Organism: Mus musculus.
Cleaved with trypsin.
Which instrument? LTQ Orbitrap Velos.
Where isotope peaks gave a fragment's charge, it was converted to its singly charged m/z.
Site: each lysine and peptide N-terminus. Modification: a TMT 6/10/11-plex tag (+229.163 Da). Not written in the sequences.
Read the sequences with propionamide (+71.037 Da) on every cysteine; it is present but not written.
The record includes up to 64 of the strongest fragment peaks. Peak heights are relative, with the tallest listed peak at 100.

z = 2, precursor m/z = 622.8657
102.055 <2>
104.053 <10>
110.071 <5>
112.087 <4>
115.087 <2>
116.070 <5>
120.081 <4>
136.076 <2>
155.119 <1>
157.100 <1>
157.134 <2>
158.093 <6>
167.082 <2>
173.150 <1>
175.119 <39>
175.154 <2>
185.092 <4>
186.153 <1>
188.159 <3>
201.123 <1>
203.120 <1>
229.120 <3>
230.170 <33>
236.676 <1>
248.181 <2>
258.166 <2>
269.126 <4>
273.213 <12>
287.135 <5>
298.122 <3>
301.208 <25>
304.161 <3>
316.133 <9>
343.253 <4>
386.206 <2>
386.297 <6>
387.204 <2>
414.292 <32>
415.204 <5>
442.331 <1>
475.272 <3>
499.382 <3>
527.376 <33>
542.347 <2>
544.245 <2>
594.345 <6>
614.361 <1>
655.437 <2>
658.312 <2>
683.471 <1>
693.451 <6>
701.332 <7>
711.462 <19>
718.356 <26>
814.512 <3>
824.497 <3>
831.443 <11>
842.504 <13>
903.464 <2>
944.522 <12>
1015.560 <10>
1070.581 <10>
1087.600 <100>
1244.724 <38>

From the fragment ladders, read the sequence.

Converting the precursor at m/z 622.8657 (2+) to neutral mass gives 1243.717 Da.

Reading from the C-terminal end, the y series starts at water plus a proton (19.018):
y1 175.119: +156.101 = R
y2 304.161: +129.042 = E
y(n) 718.356: +414.195 = a gap, not read here
y(n) 831.443: +113.087 = L/I
y(n) 944.522: +113.079 = L/I
The last y ion falls 300.20 short of MH+, which corresponds to A with the terminal +229.16

Reading the b ions from the N-terminus, with a proton (1.007) as the start:
b1 301.208: +300.201 = A with the terminal +229.16
b2 414.292: +113.084 = L/I
b3 527.376: +113.084 = L/I
b5 711.462: +184.086 = a gap consistent with P + S
b6 842.504: +131.042 = M
Whole peptide (MH+, less water) minus the last b ion: 384.21 = a gap, not read here

Between the cleavages of b 842.504 and y 304.161, by the precursor mass: 99.07 = V

These singly charged ions give only part of the sequence: ALL[184.086]MVER. L stands for leucine or isoleucine, which have the same mass.

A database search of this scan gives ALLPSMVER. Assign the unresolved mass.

The gap of 184.086 is PS, calculated 184.085.
Calculated mass 1243.716 Da; observed 1243.717 Da.

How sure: near certain
Peak annotations:
175.119 → y1
1244.724 → precursor
230.170 → intact tag
527.376 → b3
414.292 → b2
718.356 → y6
301.208 → b1
711.462 → b5
842.504 → b6
273.213 → a1
944.522 → y8
831.443 → y7
104.053 → M immonium
316.133 → int. PSM
701.332 → y6-NH3
693.451 → b5-H2O
158.093 → y1-NH3
386.297 → a2
287.135 → y2-NH3
415.204 → int. PSMV
185.092 → int. PS
112.087 → R-NH3 immonium
499.382 → a3
814.512 → a6
298.122 → int. PSM-H2O
304.161 → y2
229.120 → int. VE
824.497 → b6-H2O
386.206 → y3-NH3
544.245 → int. PSMVE
167.082 → int. PS-H2O
102.055 → E immonium
201.123 → int. VE-CO
683.471 → a5